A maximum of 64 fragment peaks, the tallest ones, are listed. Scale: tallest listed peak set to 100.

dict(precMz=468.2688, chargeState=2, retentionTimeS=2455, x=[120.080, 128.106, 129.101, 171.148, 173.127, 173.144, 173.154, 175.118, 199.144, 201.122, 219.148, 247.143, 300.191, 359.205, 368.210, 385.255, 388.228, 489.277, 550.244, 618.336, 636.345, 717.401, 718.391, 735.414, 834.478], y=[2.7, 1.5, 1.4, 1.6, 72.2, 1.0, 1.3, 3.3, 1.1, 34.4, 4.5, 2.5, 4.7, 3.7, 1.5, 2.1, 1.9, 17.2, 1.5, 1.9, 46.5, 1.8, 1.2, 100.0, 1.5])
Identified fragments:
175.12 y1 +R
388.23 y3 +NV
489.28 y4 +T
636.35 y5 +F
735.41 y6 +V
368.21 y6²⁺
834.48 y7 +V
201.12 b2 +TV
300.19 b3 +V
618.34 y5-H2O
717.40 y6-H2O
718.39 y6-NH3
359.21 y6-H2O²⁺
173.13 a2
171.15 internal VV-CO
199.14 internal VV
219.15 internal VF-CO
247.14 internal VF
120.08 F immonium
Top candidate: TVVFTNVR [99%]
Mods: none
Molecular formula: C42H70N12O12
Theoretical neutral mass: 934.5236 Da
Explained intensity: 97%
Cleavages seen: 6 of 7
Order taken from the database: N6-V7

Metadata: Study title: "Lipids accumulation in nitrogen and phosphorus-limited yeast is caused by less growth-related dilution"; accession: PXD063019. The study covers Yarrowia lipolytica and Rhodotorula toruloides. The sample: strain: IFO0880; material: cells; method: label-free data-dependent acquisition, Orbitrap Fusion Lumos. The protease used was trypsin. Ion dissociation was performed by HCD.